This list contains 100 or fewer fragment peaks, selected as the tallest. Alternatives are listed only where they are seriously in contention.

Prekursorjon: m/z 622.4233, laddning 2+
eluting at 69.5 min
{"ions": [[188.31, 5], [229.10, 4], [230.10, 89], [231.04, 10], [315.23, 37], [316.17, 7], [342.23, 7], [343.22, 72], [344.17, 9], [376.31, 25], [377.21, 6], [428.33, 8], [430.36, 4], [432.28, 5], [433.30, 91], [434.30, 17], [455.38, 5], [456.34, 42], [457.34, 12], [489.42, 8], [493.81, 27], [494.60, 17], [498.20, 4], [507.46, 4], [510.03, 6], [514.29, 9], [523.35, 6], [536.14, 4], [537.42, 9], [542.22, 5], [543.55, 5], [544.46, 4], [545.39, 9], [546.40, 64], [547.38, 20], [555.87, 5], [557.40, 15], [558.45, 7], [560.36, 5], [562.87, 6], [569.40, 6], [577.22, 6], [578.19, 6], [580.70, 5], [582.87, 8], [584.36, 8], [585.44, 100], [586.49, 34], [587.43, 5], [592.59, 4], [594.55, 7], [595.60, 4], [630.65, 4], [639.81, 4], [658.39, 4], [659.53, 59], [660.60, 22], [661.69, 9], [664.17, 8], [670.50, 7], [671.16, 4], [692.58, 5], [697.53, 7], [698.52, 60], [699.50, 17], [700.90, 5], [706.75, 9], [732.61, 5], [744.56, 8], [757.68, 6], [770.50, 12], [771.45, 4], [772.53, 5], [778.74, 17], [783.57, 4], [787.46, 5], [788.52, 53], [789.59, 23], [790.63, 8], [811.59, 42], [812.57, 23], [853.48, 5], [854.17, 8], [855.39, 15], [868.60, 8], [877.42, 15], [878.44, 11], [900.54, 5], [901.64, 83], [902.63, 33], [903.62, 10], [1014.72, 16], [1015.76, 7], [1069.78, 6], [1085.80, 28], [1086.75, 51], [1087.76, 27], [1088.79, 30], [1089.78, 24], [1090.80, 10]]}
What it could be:
- (+229.16)-IIELLGK(+229.16) | low, 50%
- (+229.16)-LLELLGK(+229.16) | low, 50%
These differ only by I and L, which have the same mass.
Measured neutral mass: 1242.832 Da
Peak annotations under the best match: 315.23 [a1], 343.22 [b1], 376.31 [y1], 377.21 [y1+i], 428.33 [a2], 433.30 [y2], 434.30 [y2+i], 456.34 [b2], 457.34 [b2+i], 546.40 [y3], 547.38 [y3+i], 557.40 [a3], 585.44 [b3], 586.49 [b3+i], 659.53 [y4], 660.60 [y4+i], 670.50 [a4], 698.52 [b4], 699.50 [b4+i], 770.50 [y5-H2O], 783.57 [a5], 788.52 [y5], 789.59 [y5+i], 811.59 [b5], 812.57 [b5+i], 868.60 [b6], 901.64 [y6], 902.63 [y6+i]

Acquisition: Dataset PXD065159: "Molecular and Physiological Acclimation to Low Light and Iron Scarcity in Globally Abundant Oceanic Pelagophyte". Sample organism: Pelagomonas calceolata. The study examines how the marine pelagophyte Pelagomonas calceolata acclimates to combined iron and light limitation. Cultures grown at high or low light and iron replete, deplete, or iron-resupplied were sampled at day and night for TMT-labelled proteomics, pooled into five TMT 10-plex sets with internal reference channels and fractionated by high-pH chromatography. Sample conditions: strain: CCMP1756; material: cells; medium: Aquil synthetic seawater; mixed conditions: iron replete, deplete and resupply at high and low light, day and night, plus pooled reference; fraction: 10. Protease used: trypsin. The spectra come from LTQ Orbitrap Velos, and fragmentation was by CID. Expect fragment mass errors of up to 0.5 m/z.